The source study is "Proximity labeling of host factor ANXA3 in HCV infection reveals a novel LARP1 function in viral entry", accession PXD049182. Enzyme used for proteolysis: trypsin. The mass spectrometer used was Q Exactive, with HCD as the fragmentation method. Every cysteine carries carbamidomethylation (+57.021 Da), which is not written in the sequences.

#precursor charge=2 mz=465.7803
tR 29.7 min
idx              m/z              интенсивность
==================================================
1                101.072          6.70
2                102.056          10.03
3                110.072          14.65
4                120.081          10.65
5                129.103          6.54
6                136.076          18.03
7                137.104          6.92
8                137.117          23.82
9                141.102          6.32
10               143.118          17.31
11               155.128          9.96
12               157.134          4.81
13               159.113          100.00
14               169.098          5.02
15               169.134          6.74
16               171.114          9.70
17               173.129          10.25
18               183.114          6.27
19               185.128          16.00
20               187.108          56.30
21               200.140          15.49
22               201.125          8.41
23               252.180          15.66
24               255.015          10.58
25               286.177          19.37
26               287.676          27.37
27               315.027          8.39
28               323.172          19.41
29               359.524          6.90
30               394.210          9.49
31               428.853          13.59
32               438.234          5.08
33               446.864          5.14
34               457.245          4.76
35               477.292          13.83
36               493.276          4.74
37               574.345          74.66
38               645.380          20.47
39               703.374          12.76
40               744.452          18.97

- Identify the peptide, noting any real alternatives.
  SVVAPPGAPK[Label:13C(6)15N(2)], secure

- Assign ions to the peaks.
  a(2) = 159.113, y(6) = 574.345, b(2) = 187.108, y(6)(2+) = 287.676, y(1)-H2O = 137.117, y(7) = 645.380, internal-APPG = 323.172, b(3) = 286.177, y(8) = 744.452, internal-VA-CO = 143.118, y(2) = 252.180, y(5) = 477.292, y(1) = 155.128, internal-VA = 171.114, b(2)-H2O = 169.098

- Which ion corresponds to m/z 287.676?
  m/z 287.676 is labelled y(6)(2+), which refers to the last 6 residues (PPGAPK), charge 2+.

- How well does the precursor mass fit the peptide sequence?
  m/z (calc) = 465.7786; error = +3.7 ppm.

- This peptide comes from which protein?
  Eukaryotic peptide chain release factor GTP-binding subunit ERF3A (GSPT1, P15170, Homo sapiens), residues 62 to 71.

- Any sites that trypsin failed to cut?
  There are none.